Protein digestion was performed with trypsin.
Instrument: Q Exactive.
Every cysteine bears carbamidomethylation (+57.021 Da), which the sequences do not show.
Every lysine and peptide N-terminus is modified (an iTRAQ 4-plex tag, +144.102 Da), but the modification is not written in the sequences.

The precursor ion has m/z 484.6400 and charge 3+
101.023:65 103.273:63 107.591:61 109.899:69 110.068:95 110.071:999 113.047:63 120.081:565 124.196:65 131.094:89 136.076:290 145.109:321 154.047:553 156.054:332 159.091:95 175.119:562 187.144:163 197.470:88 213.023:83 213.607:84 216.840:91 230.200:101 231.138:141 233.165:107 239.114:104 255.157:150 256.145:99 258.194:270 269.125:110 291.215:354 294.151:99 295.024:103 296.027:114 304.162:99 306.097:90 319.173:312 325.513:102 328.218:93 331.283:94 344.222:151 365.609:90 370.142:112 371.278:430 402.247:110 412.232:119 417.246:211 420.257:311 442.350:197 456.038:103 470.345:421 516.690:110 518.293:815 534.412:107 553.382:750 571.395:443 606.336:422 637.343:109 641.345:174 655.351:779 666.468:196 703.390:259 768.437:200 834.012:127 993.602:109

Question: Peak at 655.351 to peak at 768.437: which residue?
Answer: The peaks are 113.086 apart, matching leucine or isoleucine (L/I) with residue mass 113.084.

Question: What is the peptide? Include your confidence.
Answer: ILVTLLHTLER
Assignment confidence: very high
Next best: none in contention

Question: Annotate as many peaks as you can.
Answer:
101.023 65 none
103.273 63 none
107.591 61 none
109.899 69 none
110.068 95 none
110.071 999 imm H
113.047 63 none
120.081 565 none
124.196 65 none
131.094 89 none
136.076 290 none
145.109 321 intact tag
154.047 553 none
156.054 332 none
159.091 95 none
175.119 562 y1
187.144 163 none
197.470 88 none
213.023 83 none
213.607 84 none
216.840 91 none
230.200 101 a1
231.138 141 none
233.165 107 none
239.114 104 internal-HT
255.157 150 none
256.145 99 none
258.194 270 b1
269.125 110 none
291.215 354 none
294.151 99 none
295.024 103 none
296.027 114 none
304.162 99 y2
306.097 90 none
319.173 312 y5-H2O++
325.513 102 none
328.218 93 none
331.283 94 none
344.222 151 none
365.609 90 none
370.142 112 none
371.278 430 b2
402.247 110 none
412.232 119 none
417.246 211 y3
420.257 311 none
442.350 197 a3
456.038 103 none
470.345 421 b3
516.690 110 none
518.293 815 y4
534.412 107 none
553.382 750 b4-H2O
571.395 443 b4
606.336 422 none
637.343 109 y5-H2O
641.345 174 none
655.351 779 y5
666.468 196 b5-H2O
703.390 259 none
768.437 200 y6
834.012 127 none
993.602 109 none

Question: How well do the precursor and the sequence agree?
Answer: -0.8 ppm, based on a calculated m/z of 484.6404.

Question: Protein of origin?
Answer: Acetyl-CoA acetyltransferase, cytosolic (Acat2, Q8CAY6), residues 362 to 372 (not unique: other genes encoding it, 1).

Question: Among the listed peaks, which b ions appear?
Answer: b1, b2, b3 and b4.